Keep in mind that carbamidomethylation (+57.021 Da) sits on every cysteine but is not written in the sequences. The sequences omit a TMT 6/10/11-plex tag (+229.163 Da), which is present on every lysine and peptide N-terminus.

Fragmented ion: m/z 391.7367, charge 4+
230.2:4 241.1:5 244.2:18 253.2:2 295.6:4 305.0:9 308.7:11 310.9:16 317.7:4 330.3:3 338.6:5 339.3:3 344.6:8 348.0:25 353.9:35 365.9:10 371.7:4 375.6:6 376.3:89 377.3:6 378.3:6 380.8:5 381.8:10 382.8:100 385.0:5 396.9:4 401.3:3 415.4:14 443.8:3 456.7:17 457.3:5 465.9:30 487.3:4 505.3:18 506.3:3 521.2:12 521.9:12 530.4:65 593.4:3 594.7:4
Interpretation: LLHHVTEEK (0.99)
Explained intensity: 46%
From protein: Ribonuclease H2 subunit B (RNASEH2B, Q5TBB1)
Species: Homo sapiens
Measured neutral mass: 1562.918 Da
Fragment matches:
- 376.3: y1
- 530.4: b7++
- 353.9: b7+++
- 465.9: b6++
- 505.3: y2
- 415.4: b5++
- 365.9: b4++
- 377.3: y1 M+1
- 593.4: b3
- 506.3: y2 M+1

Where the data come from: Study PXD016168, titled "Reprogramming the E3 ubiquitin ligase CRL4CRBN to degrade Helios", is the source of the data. The sample was obtained from Homo sapiens. The sample: run type: fraction series; strain: Jurkat; material: cells; health: T-cell acute lymphoblastic leukemia cell line; time: 4 hours; tmt channels: vehicle (DMSO) x3, ALV1 1 µM, ALV2 1 µM; fraction: 3. Proteolytic enzyme: trypsin. Precursors were fragmented using CID; instrument: Orbitrap Fusion Lumos. Low-resolution MS/MS; allow 0.5 m/z on fragment masses.